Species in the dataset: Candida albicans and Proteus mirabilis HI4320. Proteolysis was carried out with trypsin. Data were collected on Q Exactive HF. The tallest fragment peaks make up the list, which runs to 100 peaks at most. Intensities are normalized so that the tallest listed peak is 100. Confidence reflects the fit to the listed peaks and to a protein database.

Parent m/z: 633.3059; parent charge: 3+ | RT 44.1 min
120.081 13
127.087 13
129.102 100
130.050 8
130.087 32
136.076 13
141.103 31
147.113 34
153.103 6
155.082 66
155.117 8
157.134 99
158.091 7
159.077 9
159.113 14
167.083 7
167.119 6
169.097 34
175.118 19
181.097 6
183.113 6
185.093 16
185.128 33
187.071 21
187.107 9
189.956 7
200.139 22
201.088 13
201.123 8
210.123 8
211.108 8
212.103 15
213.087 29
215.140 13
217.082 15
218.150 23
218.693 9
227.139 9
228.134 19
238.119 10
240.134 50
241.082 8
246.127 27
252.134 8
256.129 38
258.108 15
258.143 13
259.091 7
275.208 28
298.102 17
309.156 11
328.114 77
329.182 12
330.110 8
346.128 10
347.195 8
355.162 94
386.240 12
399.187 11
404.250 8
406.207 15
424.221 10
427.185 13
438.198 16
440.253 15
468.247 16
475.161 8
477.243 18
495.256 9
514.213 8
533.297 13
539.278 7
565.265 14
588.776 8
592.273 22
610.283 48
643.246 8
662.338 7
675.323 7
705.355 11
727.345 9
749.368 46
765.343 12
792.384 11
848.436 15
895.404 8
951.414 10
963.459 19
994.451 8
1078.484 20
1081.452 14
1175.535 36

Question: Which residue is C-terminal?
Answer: The residue is lysine (K).

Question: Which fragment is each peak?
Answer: 147.11 y_1+ +K, 275.21 y_2+ +K, 404.25 y_3+ +E, 533.30 y_4+ +E, 662.34 y_5+ +E, 749.37 y_6+ +S, 848.44 y_7+ +V, 963.46 y_8+ +D, 1078.48 y_9+ +D, 1175.54 y_10+ +P, 155.08 b_2+ +PG, 256.13 b_3+ +T, 424.22 b_5+ +PA, 495.26 b_6+ +A, 610.28 b_7+ +D, 129.10 y_1-H2O+, 130.09 y_1-NH3+, 386.24 y_3-H2O+, 258.14 y_4-H2O++, 238.12 b_3-H2O+, 406.21 b_5-H2O+, 477.24 b_6-H2O+, 592.27 b_7-H2O+, 705.36 b_8-H2O+, 127.09 a_2+, 228.13 a_3+, 240.13 internal PAA, 258.11 internal AAD, 328.11 internal PDD, 346.13 internal SEE, 355.16 internal PAAD, 427.19 internal PDDV, 468.25 internal PAADL, 514.21 internal PDDVS

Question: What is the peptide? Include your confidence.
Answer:
1. PGTPAADLPDDVSEEEKK (99%)

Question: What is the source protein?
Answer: tRNA-2-methylthio-N(6)-dimethylallyladenosine synthase (miaB, B4EV28, Proteus mirabilis), residues 344 to 361.

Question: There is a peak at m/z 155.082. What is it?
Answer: The peak at m/z 155.082 belongs to b_2+, i.e. the first 2 residues (PG), charge 1+.